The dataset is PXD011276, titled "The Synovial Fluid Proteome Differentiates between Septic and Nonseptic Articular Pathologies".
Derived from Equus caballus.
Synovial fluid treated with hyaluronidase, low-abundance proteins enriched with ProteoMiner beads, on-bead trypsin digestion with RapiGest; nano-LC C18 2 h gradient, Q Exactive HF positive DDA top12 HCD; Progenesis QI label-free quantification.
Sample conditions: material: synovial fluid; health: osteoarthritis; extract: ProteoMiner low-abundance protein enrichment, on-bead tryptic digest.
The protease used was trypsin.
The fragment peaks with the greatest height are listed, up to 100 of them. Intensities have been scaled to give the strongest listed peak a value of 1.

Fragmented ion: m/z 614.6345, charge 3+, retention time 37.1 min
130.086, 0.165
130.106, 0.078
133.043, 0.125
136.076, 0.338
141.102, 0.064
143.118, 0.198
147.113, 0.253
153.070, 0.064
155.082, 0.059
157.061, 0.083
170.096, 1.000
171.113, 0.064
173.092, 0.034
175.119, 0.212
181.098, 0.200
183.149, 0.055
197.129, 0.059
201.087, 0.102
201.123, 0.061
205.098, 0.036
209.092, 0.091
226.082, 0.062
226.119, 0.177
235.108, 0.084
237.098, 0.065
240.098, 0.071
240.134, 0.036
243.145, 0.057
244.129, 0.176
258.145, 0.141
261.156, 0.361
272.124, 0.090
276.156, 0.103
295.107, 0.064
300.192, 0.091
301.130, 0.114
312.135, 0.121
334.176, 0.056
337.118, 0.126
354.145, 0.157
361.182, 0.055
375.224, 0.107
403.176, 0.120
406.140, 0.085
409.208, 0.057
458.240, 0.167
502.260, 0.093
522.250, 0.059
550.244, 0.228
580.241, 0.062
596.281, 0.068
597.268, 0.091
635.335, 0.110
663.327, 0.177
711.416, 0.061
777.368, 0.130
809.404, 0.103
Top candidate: MRDFINQQAEAYVEK
Confidence: very strong, 99%
Mods: none
Formula: C80H124N22O26S
Explained intensity: 30%
Cleavages seen: 8 of 14
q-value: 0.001
Source protein: Secretogranin-3 (SCG3, A0A9L0RZR1)
Position in protein: 474-488
Stretches of unproven order: M1-D3, A9-Y12
Ions assigned: 147.11 y1 +K; 276.16 y2 +E; 375.22 y3 +V; 809.40 y7; 403.18 b3 +MRD; 550.24 b4 +F; 663.33 b5 +I; 777.37 b6 +N; 130.09 y1-NH3; 258.15 y2-H2O; 522.25 a4; 635.34 a5; 272.12 int AEA; 334.18 int AYV; 136.08 imm Y